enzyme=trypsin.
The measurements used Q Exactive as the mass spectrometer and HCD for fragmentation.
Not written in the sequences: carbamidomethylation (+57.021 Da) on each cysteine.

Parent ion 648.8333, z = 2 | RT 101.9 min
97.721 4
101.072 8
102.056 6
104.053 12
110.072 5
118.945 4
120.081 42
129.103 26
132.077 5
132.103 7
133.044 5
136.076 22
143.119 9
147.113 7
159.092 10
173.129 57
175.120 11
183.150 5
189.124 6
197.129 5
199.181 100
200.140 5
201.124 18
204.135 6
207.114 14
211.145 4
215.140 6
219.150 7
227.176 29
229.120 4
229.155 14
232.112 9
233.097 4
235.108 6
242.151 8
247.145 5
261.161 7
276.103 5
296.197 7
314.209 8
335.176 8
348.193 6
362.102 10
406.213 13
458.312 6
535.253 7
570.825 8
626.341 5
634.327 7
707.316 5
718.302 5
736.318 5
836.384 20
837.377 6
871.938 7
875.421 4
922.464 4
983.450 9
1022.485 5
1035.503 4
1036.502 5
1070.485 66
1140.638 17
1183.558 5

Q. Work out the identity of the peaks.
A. 147.113 -> y1, 204.135 -> y2, 335.176 -> y3, 406.213 -> y4, 535.253 -> y5, 634.327 -> y6, 836.384 -> y8, 983.450 -> y9, 1070.485 -> y10, 227.176 -> b2, 314.209 -> b3, 129.103 -> y1-H2O, 296.197 -> b3-H2O, 199.181 -> a2, 173.129 -> internal-IS-CO, 201.124 -> internal-IS, 207.114 -> internal-SF-CO, 229.120 -> internal-VE, 235.108 -> internal-SF, 348.193 -> internal-ISF, 102.056 -> E immonium, 104.053 -> M immonium, 120.081 -> F immonium

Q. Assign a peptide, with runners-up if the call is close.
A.
1. IISFSDVEAMGK, 99%

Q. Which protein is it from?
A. Long-chain-fatty-acid--CoA ligase (NEMVEDRAFT_v1g239941, A7RQC0), residues 232 to 243.

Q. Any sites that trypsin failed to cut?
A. Zero missed sites.

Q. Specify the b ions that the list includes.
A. b2 and b3.

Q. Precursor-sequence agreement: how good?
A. The calculated value is m/z 648.8288, and the resulting error is +6.9 ppm.